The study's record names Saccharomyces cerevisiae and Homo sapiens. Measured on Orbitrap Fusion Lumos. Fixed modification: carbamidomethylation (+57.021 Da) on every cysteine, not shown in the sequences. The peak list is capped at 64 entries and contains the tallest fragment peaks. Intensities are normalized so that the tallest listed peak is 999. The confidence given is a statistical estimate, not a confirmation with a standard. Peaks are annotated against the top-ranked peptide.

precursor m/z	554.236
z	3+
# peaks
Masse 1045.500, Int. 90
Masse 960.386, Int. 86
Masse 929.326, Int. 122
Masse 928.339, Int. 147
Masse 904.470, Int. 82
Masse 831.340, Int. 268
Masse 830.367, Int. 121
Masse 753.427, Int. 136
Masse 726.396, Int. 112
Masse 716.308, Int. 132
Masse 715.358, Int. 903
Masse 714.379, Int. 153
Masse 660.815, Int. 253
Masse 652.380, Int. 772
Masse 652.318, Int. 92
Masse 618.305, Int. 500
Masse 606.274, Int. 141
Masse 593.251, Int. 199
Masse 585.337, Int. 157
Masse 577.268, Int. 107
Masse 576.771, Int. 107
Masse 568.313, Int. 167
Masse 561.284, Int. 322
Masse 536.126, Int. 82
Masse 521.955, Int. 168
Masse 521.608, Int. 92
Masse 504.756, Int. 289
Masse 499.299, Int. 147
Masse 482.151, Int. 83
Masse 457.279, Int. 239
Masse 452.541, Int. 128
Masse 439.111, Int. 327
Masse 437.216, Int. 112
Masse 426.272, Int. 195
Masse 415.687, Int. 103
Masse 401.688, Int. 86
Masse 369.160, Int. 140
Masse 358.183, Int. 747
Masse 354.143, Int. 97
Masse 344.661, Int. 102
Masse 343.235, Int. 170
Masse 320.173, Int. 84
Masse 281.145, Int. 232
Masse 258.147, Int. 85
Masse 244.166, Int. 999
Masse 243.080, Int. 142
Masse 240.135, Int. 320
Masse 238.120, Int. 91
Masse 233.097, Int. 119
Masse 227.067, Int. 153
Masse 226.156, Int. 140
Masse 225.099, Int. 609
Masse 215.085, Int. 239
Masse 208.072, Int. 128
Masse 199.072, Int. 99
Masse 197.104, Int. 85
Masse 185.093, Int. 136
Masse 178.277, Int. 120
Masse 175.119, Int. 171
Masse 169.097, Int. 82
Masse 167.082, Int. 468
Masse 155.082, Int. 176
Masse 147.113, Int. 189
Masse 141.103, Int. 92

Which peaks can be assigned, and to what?
y1 at 147.113 | y2 at 244.166 | y3 at 343.235 | y4 at 457.279 | y5 at 585.337 | y6 at 714.379 | y2-H2O at 226.156 | y5-NH3 at 568.313 | y9-H3PO4 at 1045.500 | b2-H2O at 243.080 | a2 at 233.097

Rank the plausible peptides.
EMEKS[Phospho]FDEQNVPK (0.99)

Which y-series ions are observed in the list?
y1, y2, y3, y4, y5 and y6.

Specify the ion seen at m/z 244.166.
mz=244.166; ion=y2; description=the last 2 residues (PK), charge 1+

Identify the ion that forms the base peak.
The ion y2 gives the peak at m/z 244.166; it corresponds to the last 2 residues (PK), charge 1+.